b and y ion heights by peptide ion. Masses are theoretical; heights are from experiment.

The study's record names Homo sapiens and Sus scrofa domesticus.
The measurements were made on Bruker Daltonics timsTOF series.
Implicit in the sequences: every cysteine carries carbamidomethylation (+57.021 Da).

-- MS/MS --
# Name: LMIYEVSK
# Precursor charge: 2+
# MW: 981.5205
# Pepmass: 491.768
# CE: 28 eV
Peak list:
245.132	3691 <b2>,
333.213	739 <y3>,
358.216	2820 <b3>,
462.256	1410 <y4>,
625.319	3223 <y5>,
738.403	10000 <y6>,
869.444	4229 <y7>

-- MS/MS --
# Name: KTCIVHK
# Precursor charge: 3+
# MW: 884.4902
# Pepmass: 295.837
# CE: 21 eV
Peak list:
284.172	10000 <y2>,
328.681	5630 <y5++>,
379.205	4976 <y6++>,
383.240	9800 <y3>,
390.181	4021 <b3>,
496.324	4724 <y4>,
503.265	4021 <b4>,
656.355	3618 <y5>

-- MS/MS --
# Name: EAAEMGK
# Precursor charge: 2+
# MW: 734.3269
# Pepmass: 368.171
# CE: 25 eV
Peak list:
204.134	2233 <y2>,
272.124	3398 <b3>,
335.175	3591 <y3>,
464.217	2622 <y4>,
535.254	10000 <y5>,
606.292	1407 <y6>

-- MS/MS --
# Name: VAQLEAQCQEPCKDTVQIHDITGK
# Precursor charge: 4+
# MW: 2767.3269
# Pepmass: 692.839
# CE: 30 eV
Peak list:
299.171	10000 <b3>,
392.222	4417 <y7++>,
412.255	3584 <b4>,
533.293	3542 <y5>,
541.298	1750 <b5>,
612.335	3667 <b6>,
670.352	3208 <y6>,
740.394	958 <b7>,
757.885	2959 <y13++>,
783.436	1875 <y7>,
806.412	4541 <y14++>,
1010.563	2042 <y9>,
1014.977	3501 <y17++>,
1079.007	1708 <y18++>,
1111.611	1083 <y10>,
1114.525	3459 <y19++>,
1157.526	1000 <b10>,
1179.047	375 <y20++>,
1226.638	1750 <y11>,
1235.589	1708 <y21++>